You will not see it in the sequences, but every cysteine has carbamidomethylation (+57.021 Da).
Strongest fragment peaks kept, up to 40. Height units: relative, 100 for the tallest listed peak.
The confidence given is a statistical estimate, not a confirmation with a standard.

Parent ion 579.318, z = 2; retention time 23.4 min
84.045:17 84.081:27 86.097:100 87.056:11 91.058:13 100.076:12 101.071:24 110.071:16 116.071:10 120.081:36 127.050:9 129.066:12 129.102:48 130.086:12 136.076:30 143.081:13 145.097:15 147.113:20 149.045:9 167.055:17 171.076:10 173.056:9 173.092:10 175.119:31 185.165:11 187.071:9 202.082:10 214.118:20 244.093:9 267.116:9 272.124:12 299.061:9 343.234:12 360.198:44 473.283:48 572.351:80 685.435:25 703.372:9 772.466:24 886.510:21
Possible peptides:
#1 GDVNSIVIGQR | 99%
Formula: C48H84N16O17; Monoisotopic mass: 1156.6200 Da; Explained intensity: 55%; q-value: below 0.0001; Protein: Transferase (VSAL_I0085, B6EP31); Protein positions: 47-57; Residues whose order the peaks leave open: G1-D2, G9-Q10
Peak assignments:
* 84.045 = imm. Q-NH3
* 86.097 = imm. L/I
* 87.056 = imm. N
* 101.071 = imm. Q
* 173.056 = b2
* 175.119 = y1
* 202.082 = int NS
* 214.118 = int VN
* 272.124 = b3
* 360.198 = y3
* 473.283 = y4
* 572.351 = y5
* 685.435 = y6
* 772.466 = y7
* 886.510 = y8

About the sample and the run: In terms of species, the sample is from Aliivibrio salmonicida LFI1238. The proteins were cleaved with trypsin. Instrument: Q Exactive; fragmentation: HCD.